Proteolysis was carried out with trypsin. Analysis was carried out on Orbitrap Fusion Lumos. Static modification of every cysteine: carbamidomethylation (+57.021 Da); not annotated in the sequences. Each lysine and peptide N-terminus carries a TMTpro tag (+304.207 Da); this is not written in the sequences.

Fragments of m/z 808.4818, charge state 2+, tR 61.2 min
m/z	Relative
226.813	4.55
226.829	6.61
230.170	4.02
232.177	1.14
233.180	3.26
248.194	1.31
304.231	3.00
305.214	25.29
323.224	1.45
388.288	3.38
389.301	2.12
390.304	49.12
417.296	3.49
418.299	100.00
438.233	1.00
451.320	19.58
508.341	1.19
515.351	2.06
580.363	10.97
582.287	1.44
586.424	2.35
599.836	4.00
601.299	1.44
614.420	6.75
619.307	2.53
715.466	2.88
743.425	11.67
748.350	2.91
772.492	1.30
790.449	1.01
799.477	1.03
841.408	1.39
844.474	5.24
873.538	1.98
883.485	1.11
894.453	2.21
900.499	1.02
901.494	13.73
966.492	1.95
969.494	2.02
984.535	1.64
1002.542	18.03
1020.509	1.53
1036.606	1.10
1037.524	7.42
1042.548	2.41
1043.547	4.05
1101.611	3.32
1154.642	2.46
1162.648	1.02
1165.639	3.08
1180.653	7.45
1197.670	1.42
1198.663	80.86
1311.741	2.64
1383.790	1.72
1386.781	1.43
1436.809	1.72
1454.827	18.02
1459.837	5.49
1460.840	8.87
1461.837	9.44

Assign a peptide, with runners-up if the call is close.
* IPVTGTYEK (confident, 99%)

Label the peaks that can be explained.
y1 at 451.32; y2 at 580.36; y3 at 743.43; y4 at 844.47; y5 at 901.49; y6 at 1002.54; y7 at 1101.61; y8 at 1198.66; y8++ at 599.84; b1 at 418.30; b2 at 515.35; b3 at 614.42; b4 at 715.47; b5 at 772.49; b6 at 873.54; b7 at 1036.61; b8 at 1165.64; y5-H2O at 883.49; y6-H2O at 984.54; y8-H2O at 1180.65; a1 at 390.30; a3 at 586.42; prec-H2O++ at 799.48; internal PVTGTY at 619.31; cleaved tag at 305.21

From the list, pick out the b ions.
b1, b2, b3, b4, b5, b6, b7 and b8.